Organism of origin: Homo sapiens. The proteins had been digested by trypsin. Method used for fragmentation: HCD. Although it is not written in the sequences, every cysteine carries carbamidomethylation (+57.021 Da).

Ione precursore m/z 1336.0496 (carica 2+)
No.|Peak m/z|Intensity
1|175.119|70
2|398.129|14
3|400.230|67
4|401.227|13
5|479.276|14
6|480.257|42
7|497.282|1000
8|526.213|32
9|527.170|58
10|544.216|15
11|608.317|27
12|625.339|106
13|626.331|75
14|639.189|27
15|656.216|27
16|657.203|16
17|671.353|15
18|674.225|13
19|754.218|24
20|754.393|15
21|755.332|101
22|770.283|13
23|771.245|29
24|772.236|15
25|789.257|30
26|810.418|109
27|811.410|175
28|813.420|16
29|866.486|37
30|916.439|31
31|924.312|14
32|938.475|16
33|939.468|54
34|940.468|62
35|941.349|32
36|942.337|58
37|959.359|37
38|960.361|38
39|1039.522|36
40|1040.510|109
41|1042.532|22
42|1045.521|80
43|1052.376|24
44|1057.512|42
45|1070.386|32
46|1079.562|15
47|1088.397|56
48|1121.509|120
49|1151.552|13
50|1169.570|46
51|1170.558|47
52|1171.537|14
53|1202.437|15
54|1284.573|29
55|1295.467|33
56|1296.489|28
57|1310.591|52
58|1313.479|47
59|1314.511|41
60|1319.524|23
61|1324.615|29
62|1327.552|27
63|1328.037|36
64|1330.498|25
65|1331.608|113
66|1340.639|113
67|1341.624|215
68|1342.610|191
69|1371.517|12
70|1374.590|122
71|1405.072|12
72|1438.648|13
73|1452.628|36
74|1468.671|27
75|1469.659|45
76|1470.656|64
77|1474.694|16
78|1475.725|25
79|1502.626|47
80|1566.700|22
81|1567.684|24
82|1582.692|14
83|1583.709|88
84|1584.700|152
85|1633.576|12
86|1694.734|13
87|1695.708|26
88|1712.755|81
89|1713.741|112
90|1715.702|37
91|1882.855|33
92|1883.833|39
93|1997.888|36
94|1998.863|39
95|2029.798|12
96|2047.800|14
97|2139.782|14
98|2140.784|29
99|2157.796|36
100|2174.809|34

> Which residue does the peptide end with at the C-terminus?
Arginine (R).

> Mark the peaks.
497.28	y4
810.42	y7
625.34	y5
175.12	y1
400.23	y3
527.17	b5-H2O
942.34	b8-H2O
1313.48	b11-H2O
480.26	y4-NH3
960.36	b8
1997.89	y17
1039.52	y9
2157.80	b19-NH3
2174.81	b19
1882.86	y16
789.26	b7
771.25	b7-H2O
1468.67	y13
608.32	y5-NH3
1327.55	precursor-NH3(2+)
656.22	b6-H2O
938.48	y8
657.20	b6-NH3
398.13	b4-H2O
1694.73	y15-NH3
1151.55	y10-NH3
674.23	b6

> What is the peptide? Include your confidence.
EDGNEEDK(carb)ENQGDETQGQQPPQR, probability 0.90

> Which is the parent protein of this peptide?
Y-box-binding protein 1 (YBX1, P67809), residues 257 to 279.

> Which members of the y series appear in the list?
y1, y3, y4, y5, y7, y8, y9, y13, y16 and y17.

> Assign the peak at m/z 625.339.
The peak at m/z 625.339 is the ion y5, which here means the last 5 residues (QPPQR), charge 1+.

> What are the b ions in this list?
b6, b7, b8 and b19.